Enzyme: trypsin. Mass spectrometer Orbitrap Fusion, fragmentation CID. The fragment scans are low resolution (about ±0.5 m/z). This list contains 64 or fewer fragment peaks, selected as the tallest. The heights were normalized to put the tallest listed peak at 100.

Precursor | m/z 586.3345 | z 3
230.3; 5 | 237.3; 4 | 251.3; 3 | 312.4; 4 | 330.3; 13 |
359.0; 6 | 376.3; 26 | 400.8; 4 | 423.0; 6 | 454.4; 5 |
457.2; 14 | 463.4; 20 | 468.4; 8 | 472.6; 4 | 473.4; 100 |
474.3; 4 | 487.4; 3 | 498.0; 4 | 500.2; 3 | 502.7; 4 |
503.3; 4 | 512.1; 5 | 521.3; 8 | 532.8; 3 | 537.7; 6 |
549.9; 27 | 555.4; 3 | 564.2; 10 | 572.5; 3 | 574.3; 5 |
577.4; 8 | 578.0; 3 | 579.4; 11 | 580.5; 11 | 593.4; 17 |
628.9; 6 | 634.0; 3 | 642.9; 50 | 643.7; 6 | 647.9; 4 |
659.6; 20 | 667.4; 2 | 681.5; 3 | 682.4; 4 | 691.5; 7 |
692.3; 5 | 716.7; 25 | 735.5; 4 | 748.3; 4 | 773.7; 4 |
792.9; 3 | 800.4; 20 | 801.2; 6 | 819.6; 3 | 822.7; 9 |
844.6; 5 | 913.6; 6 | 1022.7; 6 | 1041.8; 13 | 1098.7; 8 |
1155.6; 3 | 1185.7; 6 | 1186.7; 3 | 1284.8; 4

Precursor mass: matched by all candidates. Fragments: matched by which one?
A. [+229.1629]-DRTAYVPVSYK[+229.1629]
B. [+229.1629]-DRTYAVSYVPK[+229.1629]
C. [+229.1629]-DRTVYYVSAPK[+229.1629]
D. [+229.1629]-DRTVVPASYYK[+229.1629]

B, which is [+229.1629]-DRTYAVSYVPK[+229.1629].

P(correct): 0.99
Peak annotations: b2++ at 251.3 | y1 at 376.3 | b6++ at 468.4 | y2 at 473.4 | y2 iso1 at 474.3 | b7++ at 512.1 | y3-NH3 at 555.4 | y3 at 572.5 | precursor-H2O+++ at 580.5 | b8++ at 593.4 | y9++ at 628.9 | b9++ at 642.9 | b10++ at 691.5 | y4 at 735.5 | y5 at 822.7 | b7 at 1022.7 | y8 at 1155.6 | b8 at 1185.7 | b8 iso1 at 1186.7 | b9 at 1284.8